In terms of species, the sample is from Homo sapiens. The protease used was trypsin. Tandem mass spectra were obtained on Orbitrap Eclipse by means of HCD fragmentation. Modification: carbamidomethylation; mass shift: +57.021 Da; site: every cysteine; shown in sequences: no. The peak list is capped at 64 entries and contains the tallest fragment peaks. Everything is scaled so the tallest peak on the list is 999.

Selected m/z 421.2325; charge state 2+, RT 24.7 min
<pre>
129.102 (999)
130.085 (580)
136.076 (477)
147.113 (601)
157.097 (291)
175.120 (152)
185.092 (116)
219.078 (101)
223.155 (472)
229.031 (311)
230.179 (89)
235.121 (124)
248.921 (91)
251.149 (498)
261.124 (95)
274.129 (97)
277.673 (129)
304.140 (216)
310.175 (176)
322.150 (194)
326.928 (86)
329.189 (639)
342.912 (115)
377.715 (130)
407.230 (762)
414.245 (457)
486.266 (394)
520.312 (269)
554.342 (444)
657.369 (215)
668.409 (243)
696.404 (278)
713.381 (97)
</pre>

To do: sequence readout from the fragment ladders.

The precursor's neutral mass is 840.450 Da, given m/z 421.2325 and charge 2+.

y series, C-terminal end first, starting from the mass of water plus a proton (19.018):
y1 147.113: +128.095 = K
y2 310.175: +163.062 = Y
y3 407.230: +97.055 = P
y4 520.312: +113.082 = L/I
y5 657.369: +137.057 = H
End of the y ladder to MH+: 184.09 = possibly P + S (order not shown)

b series read N-terminus first; origin at a proton (1.007):
b2 185.092: +184.085 = possibly P + S (order not shown)
b3 322.150: +137.058 = H

These steps get as far as [184.085 Da]HLPYK, leaving the gaps open. Read L as L or I.

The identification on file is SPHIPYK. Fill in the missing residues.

184.085 Da is SP, whose residues add up to 184.085.
The whole peptide comes to 840.449 Da, against 840.450 measured.

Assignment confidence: firm, 99%
Labelled peaks:
y(1)-H2O: 129.102
y(3): 407.230
y(5) 2+: 329.189
y(1): 147.113
y(1)-NH3: 130.085
internal HI: 251.149
immonium Y: 136.076
internal HI-CO: 223.155
a(2): 157.097
y(4): 520.312
b(3)-H2O: 304.140
y(5): 657.369
b(3): 322.150
y(2): 310.175
y(6) 2+: 377.715
internal PH: 235.121
b(2): 185.092
internal PY: 261.124